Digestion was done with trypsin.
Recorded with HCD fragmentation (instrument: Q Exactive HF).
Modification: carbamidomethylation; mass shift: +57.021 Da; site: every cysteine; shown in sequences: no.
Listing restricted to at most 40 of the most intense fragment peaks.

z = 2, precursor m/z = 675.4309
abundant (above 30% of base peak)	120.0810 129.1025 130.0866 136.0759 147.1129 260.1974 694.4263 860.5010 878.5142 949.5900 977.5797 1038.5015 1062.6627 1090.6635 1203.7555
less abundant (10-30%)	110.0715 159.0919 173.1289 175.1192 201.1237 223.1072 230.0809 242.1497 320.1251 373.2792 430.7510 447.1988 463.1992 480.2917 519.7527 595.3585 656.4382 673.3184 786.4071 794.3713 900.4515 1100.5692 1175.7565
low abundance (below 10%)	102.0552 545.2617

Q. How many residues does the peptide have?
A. 12 amino acid residues.

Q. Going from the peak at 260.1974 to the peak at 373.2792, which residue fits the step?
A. Between the peaks lies a gap of 113.0818, matching leucine or isoleucine (L/I), for which the residue mass is 113.0841.

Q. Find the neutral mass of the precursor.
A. In daltons, 1348.847, from (m/z − 1.00728) × 2.

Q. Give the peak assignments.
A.
Imm-E: 102.0552
y1-H2O: 129.1025
y1-NH3: 130.0866
y1: 147.1129
y2: 260.1974
y3: 373.2792
b8-H2O^2+: 430.7510
b9-H2O^2+: 480.2917
b5: 595.3585
y6: 656.4382
b6: 694.4263
b8-H2O: 860.5010
b8: 878.5142
a9: 949.5900
b9: 977.5797
y10-H2O: 1062.6627
b10: 1090.6635
a11: 1175.7565
b11: 1203.7555

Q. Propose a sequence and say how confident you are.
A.
1) RLPVEVPSVILK: almost certain, 99%

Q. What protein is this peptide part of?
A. Constitutive coactivator of PPAR-gamma-like protein 2 (FAM120C, Q9NX05), residues 683 to 694.

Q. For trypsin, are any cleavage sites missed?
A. Number missed: 1, directly after R1.